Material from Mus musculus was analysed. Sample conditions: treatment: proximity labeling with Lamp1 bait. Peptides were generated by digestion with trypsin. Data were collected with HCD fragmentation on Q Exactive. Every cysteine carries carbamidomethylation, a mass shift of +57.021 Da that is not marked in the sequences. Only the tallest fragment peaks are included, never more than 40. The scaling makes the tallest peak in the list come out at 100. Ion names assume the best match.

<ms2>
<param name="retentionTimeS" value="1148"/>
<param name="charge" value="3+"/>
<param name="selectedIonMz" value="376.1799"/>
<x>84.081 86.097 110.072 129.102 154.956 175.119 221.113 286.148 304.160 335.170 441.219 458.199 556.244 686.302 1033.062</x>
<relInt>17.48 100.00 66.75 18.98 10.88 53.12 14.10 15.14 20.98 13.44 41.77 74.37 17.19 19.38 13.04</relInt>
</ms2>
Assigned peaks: y1 +R 175.12, y2 +E 304.16, y3 +H 441.22, y3^2 221.11, y4 +N[+0.9840] 556.24, y5^2 +I 335.17, b2 +ER 286.15, b4 +GD 458.20, b6 +IN[+0.9840] 686.30, imm L/I 86.10, imm H 110.07
Peptide matches:
1. ERGDIN[+0.9840]HER	99%
Mods: deamidation on N6; Chemical formula: C44H71N17O18; Calculated monoisotopic mass: 1125.5163 Da; Precursor mass error: +1.4 ppm; Bond coverage: 6 of 8; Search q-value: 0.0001; Taxon: Mus musculus; Precursor neutral mass: 1125.518 Da; Residues whose order the peaks leave open: E1-R2, G3-D4